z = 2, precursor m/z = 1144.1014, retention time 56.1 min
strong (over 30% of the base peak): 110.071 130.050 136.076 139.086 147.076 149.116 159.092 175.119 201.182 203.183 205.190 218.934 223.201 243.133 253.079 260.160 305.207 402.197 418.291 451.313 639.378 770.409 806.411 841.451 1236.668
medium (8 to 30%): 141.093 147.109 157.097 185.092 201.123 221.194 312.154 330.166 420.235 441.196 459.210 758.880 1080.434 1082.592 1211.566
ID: LEESLELVEYLQAMGMK(itraq8)
Reliability: 85%
Next best: none in contention
Mods: an iTRAQ 8-plex tag on K17
Molecular formula: C94[13C]7H167N22[15N]O32S2
Theoretical neutral mass: 2286.1794 Da
Precursor mass error: +3.9 ppm
Intensity explained: 29%
Bond coverage: 7 of 16
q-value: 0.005
Neutral mass: 2286.188 Da
Residues whose order the peaks leave open: L1-E2, E3-S4, L5-Y10, L11-Q12, G15-M16
Ion assignments:
451.313: y1 +K(itraq8)
639.378: y3 +GM
770.409: y4 +M
841.451: y5 +A
1082.592: y7 +LQ
243.133: b2 +LE
459.210: b4 +ES
441.196: b4-H2O
312.154: int ESL-H2O
330.166: int ESL
136.076: immonium Y

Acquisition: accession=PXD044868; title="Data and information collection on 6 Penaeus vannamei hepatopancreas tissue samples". Material from Penaeus vannamei was analysed. Experimental condition: material: hepatopancreas; treatment: white spot syndrome virus infection; time: 12 h post infection. Digest: trypsin. MS/MS acquired on Q Exactive HF.